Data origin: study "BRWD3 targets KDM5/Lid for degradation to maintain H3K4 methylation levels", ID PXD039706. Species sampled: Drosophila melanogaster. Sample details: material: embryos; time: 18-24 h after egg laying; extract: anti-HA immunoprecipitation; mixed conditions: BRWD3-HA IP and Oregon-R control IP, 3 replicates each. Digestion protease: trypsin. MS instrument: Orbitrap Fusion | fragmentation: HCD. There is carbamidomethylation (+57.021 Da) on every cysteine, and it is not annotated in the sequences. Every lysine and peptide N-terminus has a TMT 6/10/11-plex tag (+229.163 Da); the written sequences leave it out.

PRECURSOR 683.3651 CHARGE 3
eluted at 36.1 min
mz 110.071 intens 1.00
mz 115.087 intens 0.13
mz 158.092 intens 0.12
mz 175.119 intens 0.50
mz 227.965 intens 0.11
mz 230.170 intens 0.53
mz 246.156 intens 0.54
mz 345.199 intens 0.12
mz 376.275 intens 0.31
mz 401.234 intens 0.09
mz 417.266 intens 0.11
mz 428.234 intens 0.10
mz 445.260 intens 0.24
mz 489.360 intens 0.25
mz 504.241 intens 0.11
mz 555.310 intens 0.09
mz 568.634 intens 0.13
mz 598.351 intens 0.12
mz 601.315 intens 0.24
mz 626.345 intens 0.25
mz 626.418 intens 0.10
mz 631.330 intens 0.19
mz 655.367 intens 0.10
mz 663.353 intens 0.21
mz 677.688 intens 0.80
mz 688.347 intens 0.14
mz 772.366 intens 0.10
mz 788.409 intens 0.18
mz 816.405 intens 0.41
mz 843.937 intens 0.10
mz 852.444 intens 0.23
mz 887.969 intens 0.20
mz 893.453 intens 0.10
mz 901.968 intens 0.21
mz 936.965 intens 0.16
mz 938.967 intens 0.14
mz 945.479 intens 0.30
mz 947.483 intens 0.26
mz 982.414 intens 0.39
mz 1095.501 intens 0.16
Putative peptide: DANTRAEKAEEEAR
How sure: 90%
Other candidates: none
PTMs: only the fixed ones; Calculated monoisotopic mass: 2047.0700 Da; Error: +1.7 ppm; Explained intensity: 38%; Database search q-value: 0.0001; Neutral mass: 2047.073 Da; Order not shown by the fragments: A2-T4, R5-E10
Explained peaks: y1-NH3 at 158.092; y1 at 175.119; whole tag at 230.170; y2 at 246.156; b1 at 345.199; y4 at 504.241; y13+++ at 568.634; b4 at 631.330; precursor-NH3+++ at 677.688; y13-NH3++ at 843.937; y13++ at 852.444; b12-NH3++ at 893.453; b12++ at 901.968